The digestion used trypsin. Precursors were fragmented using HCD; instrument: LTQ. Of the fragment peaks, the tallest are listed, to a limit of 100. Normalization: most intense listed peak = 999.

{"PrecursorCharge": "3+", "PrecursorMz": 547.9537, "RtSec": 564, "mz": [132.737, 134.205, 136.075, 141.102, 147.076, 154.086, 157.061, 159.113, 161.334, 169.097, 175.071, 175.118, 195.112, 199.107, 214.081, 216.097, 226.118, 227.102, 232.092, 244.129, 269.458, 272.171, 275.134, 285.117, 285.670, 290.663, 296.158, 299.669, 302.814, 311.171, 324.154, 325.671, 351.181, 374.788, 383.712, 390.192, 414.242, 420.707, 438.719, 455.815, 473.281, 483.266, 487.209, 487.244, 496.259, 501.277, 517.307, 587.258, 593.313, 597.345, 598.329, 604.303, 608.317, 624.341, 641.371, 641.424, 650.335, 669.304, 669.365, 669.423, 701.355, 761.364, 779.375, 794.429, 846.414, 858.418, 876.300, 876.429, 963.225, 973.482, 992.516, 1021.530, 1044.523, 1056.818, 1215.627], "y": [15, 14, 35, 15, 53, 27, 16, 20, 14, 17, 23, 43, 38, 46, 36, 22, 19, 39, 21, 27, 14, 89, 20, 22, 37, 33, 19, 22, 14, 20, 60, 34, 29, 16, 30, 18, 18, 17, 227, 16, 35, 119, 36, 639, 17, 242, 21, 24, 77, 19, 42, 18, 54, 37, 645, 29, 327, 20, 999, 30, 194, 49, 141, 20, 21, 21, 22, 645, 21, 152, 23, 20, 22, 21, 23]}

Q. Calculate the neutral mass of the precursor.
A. 1640.839 Da, which is the difference m/z − 1.00728 multiplied by 3.

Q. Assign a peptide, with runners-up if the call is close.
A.
#1 RVASSPAPPEGPSHPR	confident, 99%

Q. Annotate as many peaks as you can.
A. {"669.37": "b_7", "641.37": "a_7", "876.43": "y_8", "487.24": "y_9(2+)", "650.34": "y_6", "501.28": "b_5", "438.72": "y_8(2+)", "973.48": "y_9", "779.38": "y_7", "483.27": "b_5-H2O", "272.17": "y_2", "593.31": "y_5", "324.15": "int. PPE", "761.36": "y_7-H2O", "199.11": "int. PE-CO", "175.12": "y_1", "598.33": "b_6", "227.10": "int. PE", "195.11": "int. PP", "473.28": "a_5", "325.67": "y_6(2+)", "290.66": "b_6-H2O(2+)", "383.71": "b_8(2+)", "992.52": "b_10", "299.67": "b_6(2+)", "1044.52": "y_10", "858.42": "y_8-H2O", "390.19": "y_7(2+)", "414.24": "b_4", "169.10": "int. PA", "496.26": "y_4", "141.10": "int. PA-CO"}
Further peaks fit a co-eluting peptide: SSGALSVDKKPTSTKPSSSAPR/4 at m/z 547.79, with b_2 175.07, b_3 232.09, y_6 604.30, y_7 701.36, y_12 1215.63